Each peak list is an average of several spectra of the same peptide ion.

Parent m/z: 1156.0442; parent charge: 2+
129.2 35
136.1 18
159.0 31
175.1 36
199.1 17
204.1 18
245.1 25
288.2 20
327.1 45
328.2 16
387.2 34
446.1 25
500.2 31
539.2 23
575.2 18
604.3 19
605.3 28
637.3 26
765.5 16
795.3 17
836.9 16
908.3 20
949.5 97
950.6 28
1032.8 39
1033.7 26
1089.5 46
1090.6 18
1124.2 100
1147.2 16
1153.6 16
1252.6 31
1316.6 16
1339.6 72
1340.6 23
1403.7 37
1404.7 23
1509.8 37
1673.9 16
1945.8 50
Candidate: SGWDEYGISYGM(+15.99)PSQHIVIR - confident
Mods: oxidation on M12
Cleavages seen: 13 of 19
Order taken from the database: S1-D4, Y6-G7, G11-M12, P13-S14
Matched peaks:
136.1,Y immonium
159.0,W immonium
175.1,y1
288.2,y2
387.2,y3
446.1,b4
500.2,y4
575.2,b5
637.3,y5
765.5,y6
795.3,b7
908.3,b8
949.5,y8
950.6,y8 13C
1147.2,p-H2O^2
1153.6,y10
1316.6,y11
1403.7,y12
1404.7,y12 13C

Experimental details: The material is from Zea mays. The fragmentation method was HCD. Fragments were measured at unit resolution, so match them within 0.5 m/z.